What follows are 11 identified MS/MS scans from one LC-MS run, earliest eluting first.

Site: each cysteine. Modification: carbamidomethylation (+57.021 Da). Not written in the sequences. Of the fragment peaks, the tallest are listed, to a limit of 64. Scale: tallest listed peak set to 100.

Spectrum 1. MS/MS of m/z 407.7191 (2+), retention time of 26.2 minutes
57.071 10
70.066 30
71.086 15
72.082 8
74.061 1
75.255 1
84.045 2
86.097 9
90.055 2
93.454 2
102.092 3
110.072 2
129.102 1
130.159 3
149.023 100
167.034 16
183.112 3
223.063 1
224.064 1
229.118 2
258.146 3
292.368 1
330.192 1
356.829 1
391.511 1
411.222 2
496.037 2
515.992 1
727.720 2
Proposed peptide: EVVTQPAA - fairly high, 90%
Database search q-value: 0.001
Ion assignments: 70.066 [immonium P] | 72.082 [immonium V] | 258.146 [y3] | 411.222 [b4-H2O] | 84.045 [immonium E-H2O] | 90.055 [y1] | 229.118 [b2] | 74.061 [immonium T]

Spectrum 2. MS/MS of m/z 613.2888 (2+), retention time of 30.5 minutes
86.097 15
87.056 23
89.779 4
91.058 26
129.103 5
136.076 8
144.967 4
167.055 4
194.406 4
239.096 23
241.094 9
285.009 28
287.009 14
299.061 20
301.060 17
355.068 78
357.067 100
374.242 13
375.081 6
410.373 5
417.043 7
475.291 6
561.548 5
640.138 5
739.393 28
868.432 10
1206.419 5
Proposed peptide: GDNAETYTGGLK - fairly high, 90%
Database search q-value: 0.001
Ion assignments: 739.393 [y7] | 87.056 [immonium N] | 86.097 [immonium L/I] | 374.242 [y4] | 868.432 [y8] | 136.076 [immonium Y] | 475.291 [y5] | 129.103 [y1-H2O]

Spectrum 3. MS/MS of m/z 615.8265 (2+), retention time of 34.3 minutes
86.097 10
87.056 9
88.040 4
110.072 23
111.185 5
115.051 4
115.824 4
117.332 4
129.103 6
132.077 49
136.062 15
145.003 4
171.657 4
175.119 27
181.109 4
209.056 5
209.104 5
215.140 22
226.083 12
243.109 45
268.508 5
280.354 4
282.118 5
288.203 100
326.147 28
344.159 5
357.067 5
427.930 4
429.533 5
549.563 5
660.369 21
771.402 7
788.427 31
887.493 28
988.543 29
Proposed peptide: NQTVQSVADIR - high, 99%
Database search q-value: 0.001
Ion assignments: 288.203 [y2] | 243.109 [b2] | 788.427 [y7] | 988.543 [y9] | 887.493 [y8] | 326.147 [b3-H2O] | 175.119 [y1] | 660.369 [y6] | 226.083 [b2-NH3] | 86.097 [immonium L/I] | 87.056 [a1] | 771.402 [y7-NH3] | 344.159 [b3] | 88.040 [immonium D]

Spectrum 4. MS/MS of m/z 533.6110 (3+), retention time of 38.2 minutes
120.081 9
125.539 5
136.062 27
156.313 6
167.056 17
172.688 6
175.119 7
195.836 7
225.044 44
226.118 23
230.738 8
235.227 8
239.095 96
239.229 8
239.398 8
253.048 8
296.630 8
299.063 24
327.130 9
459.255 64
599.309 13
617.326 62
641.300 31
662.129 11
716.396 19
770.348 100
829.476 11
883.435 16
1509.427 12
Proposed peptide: KPDNWEIVGTPQSK - fairly high, 90%
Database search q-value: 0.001
Ion assignments: 770.348 [b6] | 459.255 [y4] | 617.326 [y6] | 641.300 [b5] | 226.118 [internal-PQ] | 716.396 [y7] | 883.435 [b7] | 599.309 [y6-H2O] | 829.476 [y8] | 327.130 [internal-PDN]

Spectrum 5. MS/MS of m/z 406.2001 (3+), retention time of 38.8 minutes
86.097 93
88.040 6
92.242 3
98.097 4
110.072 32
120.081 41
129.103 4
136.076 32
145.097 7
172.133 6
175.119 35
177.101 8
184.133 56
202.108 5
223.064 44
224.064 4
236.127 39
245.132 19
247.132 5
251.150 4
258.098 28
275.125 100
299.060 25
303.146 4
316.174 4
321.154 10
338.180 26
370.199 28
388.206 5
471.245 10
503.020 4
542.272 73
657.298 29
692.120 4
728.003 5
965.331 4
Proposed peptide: HHITADGFYR - high, 99%
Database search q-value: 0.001
Ion assignments: 275.125 [b2] | 86.097 [immonium L/I] | 542.272 [y4] | 120.081 [immonium F] | 236.127 [b4-H2O++] | 175.119 [y1] | 110.072 [immonium H] | 136.076 [immonium Y] | 657.298 [y5] | 370.199 [b3-H2O] | 338.180 [y2] | 245.132 [b4++] | 321.154 [y2-NH3] | 471.245 [b4-H2O] | 88.040 [immonium D] | 247.132 [a2] | 388.206 [b3] | 251.150 [internal-HI]

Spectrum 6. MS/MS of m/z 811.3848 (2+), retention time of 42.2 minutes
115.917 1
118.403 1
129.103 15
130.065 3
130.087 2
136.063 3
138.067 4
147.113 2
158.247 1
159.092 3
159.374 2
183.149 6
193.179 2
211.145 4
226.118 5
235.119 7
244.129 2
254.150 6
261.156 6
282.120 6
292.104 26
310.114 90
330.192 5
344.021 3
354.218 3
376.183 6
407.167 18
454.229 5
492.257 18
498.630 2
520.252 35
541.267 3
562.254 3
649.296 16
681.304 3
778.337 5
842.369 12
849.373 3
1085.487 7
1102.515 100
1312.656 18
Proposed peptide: DGHPIPGVAESWDNK - high, 99%
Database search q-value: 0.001
Ion assignments: 1102.515 [y10] | 310.114 [b3] | 520.252 [b5] | 292.104 [b3-H2O] | 492.257 [a5] | 1312.656 [y12] | 407.167 [b4] | 649.296 [y5] | 129.103 [y1-H2O] | 235.119 [internal-HP] | 1085.487 [y10-NH3] | 183.149 [internal-PI-CO] | 254.150 [internal-PGV] | 261.156 [y2] | 282.120 [a3] | 376.183 [y3] | 778.337 [y6] | 454.229 [internal-PGVAE] | 211.145 [internal-PI] | 849.373 [y7] | 159.092 [immonium W] | 681.304 [b13++] | 244.129 [y2-NH3] | 147.113 [y1] | 130.087 [y1-NH3]

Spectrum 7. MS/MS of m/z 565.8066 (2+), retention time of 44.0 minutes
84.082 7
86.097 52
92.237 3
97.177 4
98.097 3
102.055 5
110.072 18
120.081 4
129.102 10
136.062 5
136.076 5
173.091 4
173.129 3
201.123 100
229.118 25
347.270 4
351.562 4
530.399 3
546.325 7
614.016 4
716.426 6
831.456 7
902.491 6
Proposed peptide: DIADAVTAAGVK - fairly high, 90%
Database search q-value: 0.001
Ion assignments: 201.123 [a2] | 86.097 [immonium L/I] | 229.118 [b2] | 129.102 [y1-H2O] | 84.082 [immonium K-NH3] | 546.325 [y6] | 831.456 [y9] | 716.426 [y8] | 902.491 [y10] | 173.091 [internal-TA]

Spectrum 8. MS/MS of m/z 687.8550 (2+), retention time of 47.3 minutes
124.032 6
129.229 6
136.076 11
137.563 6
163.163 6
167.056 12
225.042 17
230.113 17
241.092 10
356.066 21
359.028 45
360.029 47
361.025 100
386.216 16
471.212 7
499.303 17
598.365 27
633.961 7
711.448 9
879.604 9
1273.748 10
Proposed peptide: AENYDALVIPGGR - fairly high, 90%
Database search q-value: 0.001
Ion assignments: 598.365 [y6] | 499.303 [y5] | 386.216 [y4] | 136.076 [immonium Y] | 711.448 [y7]

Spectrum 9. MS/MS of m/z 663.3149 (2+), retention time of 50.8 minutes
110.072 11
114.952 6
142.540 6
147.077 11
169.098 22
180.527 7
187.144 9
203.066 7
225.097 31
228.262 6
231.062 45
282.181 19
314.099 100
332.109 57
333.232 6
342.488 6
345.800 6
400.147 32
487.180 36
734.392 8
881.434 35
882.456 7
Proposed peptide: DDTIPAIISHDE - fairly high, 90%
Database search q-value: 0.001
Ion assignments: 314.099 [b3-H2O] | 332.109 [b3] | 231.062 [b2] | 487.180 [y4] | 881.434 [y8] | 400.147 [y3] | 225.097 [internal-SH] | 169.098 [internal-PA] | 282.181 [internal-IPA] | 110.072 [immonium H] | 203.066 [a2]

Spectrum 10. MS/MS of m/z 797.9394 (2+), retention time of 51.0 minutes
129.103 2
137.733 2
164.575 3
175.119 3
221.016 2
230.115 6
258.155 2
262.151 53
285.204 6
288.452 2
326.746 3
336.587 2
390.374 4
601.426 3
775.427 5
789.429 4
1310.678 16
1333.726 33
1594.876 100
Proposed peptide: KRPFYQVVVTDSR - fairly high, 90%
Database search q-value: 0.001
Ion assignments: 1594.876 [precursor] | 262.151 [y2] | 1333.726 [b11] | 1310.678 [y11] | 285.204 [b2] | 775.427 [y7] | 789.429 [precursor-NH3++] | 175.119 [y1]

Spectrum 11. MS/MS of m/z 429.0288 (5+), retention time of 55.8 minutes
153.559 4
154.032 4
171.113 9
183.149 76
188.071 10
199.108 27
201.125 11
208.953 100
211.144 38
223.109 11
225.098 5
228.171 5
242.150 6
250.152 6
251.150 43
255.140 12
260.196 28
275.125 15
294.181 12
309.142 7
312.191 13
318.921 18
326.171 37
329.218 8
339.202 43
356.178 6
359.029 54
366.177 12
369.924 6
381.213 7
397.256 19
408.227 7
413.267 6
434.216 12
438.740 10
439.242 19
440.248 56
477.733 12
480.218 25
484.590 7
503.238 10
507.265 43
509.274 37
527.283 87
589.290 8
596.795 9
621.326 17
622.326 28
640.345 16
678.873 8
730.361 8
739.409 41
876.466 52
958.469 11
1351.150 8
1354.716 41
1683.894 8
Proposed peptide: TPLQSYPLDIHHVQDHLK - high, 99%
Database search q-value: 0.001
Ion assignments: 527.283 [b5] | 183.149 [internal-PL-CO] | 440.248 [b4] | 876.466 [y7] | 507.265 [y8++] | 251.150 [internal-IH] | 339.202 [internal-PLQ] | 1354.716 [y11] | 739.409 [y6] | 211.144 [internal-PL] | 326.171 [internal-PLD] | 509.274 [b5-H2O] | 260.196 [y2] | 622.326 [y5-H2O] | 199.108 [b2] | 480.218 [internal-HVQD] | 397.256 [y3] | 621.326 [y10++] | 640.345 [y5] | 275.125 [internal-HH] | 312.191 [b3] | 294.181 [b3-H2O] | 366.177 [internal-DIH] | 503.238 [internal-DIHH] | 438.740 [y7++] | 171.113 [a2] | 484.590 [y12+++] | 242.150 [internal-LQ]

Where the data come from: Enzyme: trypsin.